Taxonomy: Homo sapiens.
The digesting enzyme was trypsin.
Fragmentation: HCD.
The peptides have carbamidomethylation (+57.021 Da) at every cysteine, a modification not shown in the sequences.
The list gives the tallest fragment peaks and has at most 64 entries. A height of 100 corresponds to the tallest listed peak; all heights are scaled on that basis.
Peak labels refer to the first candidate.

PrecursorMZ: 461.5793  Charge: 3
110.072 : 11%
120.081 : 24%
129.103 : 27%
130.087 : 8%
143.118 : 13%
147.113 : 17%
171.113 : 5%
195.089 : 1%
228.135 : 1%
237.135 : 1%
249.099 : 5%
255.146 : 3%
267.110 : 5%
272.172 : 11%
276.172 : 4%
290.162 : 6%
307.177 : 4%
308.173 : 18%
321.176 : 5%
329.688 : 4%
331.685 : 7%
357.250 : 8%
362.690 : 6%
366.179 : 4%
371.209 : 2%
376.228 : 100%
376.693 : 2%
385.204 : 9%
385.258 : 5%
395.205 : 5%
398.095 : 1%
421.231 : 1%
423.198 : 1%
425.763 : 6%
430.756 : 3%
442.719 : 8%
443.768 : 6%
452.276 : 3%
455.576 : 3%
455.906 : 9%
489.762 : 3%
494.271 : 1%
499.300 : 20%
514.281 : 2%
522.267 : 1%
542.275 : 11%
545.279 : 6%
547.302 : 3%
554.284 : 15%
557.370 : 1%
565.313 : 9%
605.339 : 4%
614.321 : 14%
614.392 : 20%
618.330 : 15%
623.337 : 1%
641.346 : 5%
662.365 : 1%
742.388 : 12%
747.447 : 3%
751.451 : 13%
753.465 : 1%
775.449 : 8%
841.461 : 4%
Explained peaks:
120.081  F immonium
499.300  y4
554.284  y9^2+
618.330  y10^2+
614.321  y5
742.388  y6
110.072  H immonium
272.172  y2
542.275  b4
385.204  b6^2+
455.906  precursor-NH3^3+
442.719  b7^2+
545.279  y9-H2O^2+
641.346  b5
385.258  y3
321.176  b5^2+
395.205  int KEH
276.172  b2
366.179  int EHV
841.461  y7
455.576  precursor-H2O^3+
489.762  y8^2+
255.146  y2-NH3
376.693  b6-NH3^2+
514.281  a4
623.337  b5-H2O
494.271  int KEHV
421.231  y7^2+
Peptide: FKEHVQN(+0.98)NLPR (prob. 98%)
Mods: deamidation on N7
Molecular formula: C61H95N19O18
Backbone bonds with an ion: 9 of 10
Protein: Pre-mRNA-processing factor 39 (PRPF39, Q86UA1)
Residues: 247-257
Protein's organism: Homo sapiens
Observed mass: 1381.716 Da
Probably mixed in: AVHGSLPIK [z=2] - y1 147.113, b2 171.113, b3 308.173, y3 357.250, y5 557.370, b6 565.313, y6 614.392, b7 662.365, y7 751.451, b8 775.449